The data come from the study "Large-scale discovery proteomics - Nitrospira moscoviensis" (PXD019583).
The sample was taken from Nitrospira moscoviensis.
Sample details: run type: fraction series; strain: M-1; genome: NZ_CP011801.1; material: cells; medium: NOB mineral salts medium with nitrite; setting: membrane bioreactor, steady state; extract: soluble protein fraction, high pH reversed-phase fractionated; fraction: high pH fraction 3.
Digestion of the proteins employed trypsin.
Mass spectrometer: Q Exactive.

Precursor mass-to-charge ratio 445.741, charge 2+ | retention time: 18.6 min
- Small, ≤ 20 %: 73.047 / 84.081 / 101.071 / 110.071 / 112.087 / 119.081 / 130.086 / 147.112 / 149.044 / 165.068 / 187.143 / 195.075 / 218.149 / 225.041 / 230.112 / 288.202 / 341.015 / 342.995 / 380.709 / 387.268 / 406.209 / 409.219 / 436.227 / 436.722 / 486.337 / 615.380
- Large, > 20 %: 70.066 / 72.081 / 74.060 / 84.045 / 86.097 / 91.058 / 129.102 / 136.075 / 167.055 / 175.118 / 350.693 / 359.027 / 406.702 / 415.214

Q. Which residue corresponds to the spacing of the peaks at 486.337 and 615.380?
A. A residue mass of 129.043, that of glutamate (E), matches the observed gap of 129.043.

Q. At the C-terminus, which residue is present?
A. Arginine, R.

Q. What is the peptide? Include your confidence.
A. M[Oxidation]QEVVLR
Confidence in the match: 0.99

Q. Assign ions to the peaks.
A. immonium V (72.081) | immonium E-H2O (84.045) | immonium L/I (86.097) | immonium Q (101.071) | immonium R-NH3 (112.087) | y1+ (175.118) | y2+ (288.202) | y3+ (387.268) | y4+ (486.337) | y5+ (615.380)

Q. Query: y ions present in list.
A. y1, y2, y3, y4 and y5.

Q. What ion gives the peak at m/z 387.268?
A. The peak at m/z 387.268 belongs to y3+, i.e. the last 3 residues (VLR), charge 1+.

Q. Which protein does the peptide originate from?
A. Uncharacterized protein (NITMOv2_3785, A0A0K2GGW2), residues 61 to 67.

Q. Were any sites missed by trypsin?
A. No missed cleavages.